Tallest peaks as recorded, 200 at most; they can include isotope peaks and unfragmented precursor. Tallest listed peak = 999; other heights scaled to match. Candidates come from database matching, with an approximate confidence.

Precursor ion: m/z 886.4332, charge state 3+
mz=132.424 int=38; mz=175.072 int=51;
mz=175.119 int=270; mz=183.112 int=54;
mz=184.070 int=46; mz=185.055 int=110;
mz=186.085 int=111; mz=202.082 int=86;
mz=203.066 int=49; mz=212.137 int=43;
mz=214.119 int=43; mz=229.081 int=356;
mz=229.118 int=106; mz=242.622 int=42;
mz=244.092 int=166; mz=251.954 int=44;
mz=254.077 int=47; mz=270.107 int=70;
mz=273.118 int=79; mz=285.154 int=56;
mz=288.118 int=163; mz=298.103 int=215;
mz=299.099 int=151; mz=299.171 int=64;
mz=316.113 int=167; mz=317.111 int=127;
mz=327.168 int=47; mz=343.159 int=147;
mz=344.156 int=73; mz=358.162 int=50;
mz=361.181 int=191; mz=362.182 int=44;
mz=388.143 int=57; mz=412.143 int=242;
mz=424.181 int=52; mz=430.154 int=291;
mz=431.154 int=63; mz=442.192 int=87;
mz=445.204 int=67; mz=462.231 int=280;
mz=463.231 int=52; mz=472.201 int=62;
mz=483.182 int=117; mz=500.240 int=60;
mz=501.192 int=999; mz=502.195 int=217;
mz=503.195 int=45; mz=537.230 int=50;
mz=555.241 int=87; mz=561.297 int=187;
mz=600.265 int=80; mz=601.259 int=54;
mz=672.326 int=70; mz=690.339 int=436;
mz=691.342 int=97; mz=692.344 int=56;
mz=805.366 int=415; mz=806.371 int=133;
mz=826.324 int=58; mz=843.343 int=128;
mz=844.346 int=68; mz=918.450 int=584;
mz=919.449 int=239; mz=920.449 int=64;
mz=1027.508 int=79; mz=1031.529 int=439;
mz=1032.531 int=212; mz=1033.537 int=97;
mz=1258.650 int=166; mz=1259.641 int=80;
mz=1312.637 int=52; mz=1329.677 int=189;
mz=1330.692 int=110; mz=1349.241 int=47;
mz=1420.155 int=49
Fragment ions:
y1: 175.119
y3: 361.181
y4: 462.231
y5: 561.297
y6: 690.339
y7: 805.366
y8: 918.450
y9: 1031.529
y11: 1258.650
b2: 229.081
b3: 316.113
b4: 430.154
b5: 501.192
b6: 600.265
b8: 843.343
y3-NH3: 344.156
y4-NH3: 445.204
y6-H2O: 672.326
b3-H2O: 298.103
b4-H2O: 412.143
b5-H2O: 483.182
b8-NH3: 826.324
a3: 288.118
int(DS-CO): 175.072
int(SN-H2O): 184.070
int(DS-H2O): 185.055
int(NA): 186.085
int(SN): 202.082
int(DS): 203.066
int(VN): 214.119
int(EV): 229.118
int(NE): 244.092
int(SNA): 273.118
int(NAV): 285.154
int(DSN-H2O): 299.099
int(ANL): 299.171
int(DSN): 317.111
int(VNE): 343.159
int(EVE): 358.162
int(DSNA): 388.143
int(NEVE): 472.201
y3 isotope: 362.182
b4 isotope: 431.154
y4 isotope: 463.231
b5 isotope: 502.195
b5 2nd isotope: 503.195
y6 isotope: 691.342
y6 2nd isotope: 692.344
y7 isotope: 806.371
b8 isotope: 844.346
y8 isotope: 919.449
y8 2nd isotope: 920.449
y9 isotope: 1032.531
y9 2nd isotope: 1033.537
Proposed peptide: [Acetyl]-ADSNAVNEVEASVANLLLDEVTGER
How sure: confident
Chemical formula: C110H181N31O45
Theoretical neutral mass: 2656.2828 Da
Mass error: -1.9 ppm
Share of listed intensity explained: 87%
Bonds covered: 15 of 24
Observed mass: 2656.278 Da

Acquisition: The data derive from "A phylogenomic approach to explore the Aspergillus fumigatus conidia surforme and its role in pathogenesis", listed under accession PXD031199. Sample conditions: material: conidial surface peptides (trypsin shaving); medium: potato dextrose agar. The protease here was trypsin. The experiment used Q Exactive HF as its mass spectrometer.